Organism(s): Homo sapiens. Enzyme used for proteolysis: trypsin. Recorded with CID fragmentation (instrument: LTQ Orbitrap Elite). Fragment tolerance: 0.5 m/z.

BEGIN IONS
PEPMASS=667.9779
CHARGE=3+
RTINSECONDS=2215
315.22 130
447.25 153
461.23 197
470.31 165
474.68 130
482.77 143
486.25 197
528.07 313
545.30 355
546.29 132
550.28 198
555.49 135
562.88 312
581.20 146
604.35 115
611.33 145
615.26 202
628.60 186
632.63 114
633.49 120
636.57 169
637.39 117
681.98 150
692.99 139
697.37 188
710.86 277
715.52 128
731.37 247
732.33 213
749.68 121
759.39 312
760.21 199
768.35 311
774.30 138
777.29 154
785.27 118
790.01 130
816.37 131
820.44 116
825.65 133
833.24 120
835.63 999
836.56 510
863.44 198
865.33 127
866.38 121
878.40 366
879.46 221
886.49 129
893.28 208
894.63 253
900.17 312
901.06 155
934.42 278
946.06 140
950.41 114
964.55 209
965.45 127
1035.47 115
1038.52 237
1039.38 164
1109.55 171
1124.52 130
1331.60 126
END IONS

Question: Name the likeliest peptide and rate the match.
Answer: RITDNMFC[+57.0215]AGYKPDEGK (0.99)

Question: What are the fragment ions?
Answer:
545.30 y5+
447.25 y8++
964.55 y9+
482.77 y9++
1124.52 y10+
562.88 y10++
636.57 y11++
816.37 y14++
486.25 b4+
731.37 b6+
878.40 b7+
1038.52 b8+
1109.55 b9+
555.49 b9++
835.63 b14++
900.17 b15++
315.22 y3-H2O+
546.29 y5+ M+1
879.46 b7+ M+1
965.45 y9+ M+1
1039.38 b8+ M+1

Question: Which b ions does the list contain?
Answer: b4, b6, b7, b8, b9, b14 and b15.

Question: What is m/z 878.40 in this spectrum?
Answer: The ion observed at m/z 878.40 is b7+. It represents the first 7 residues (RITDNMF), charge 1+.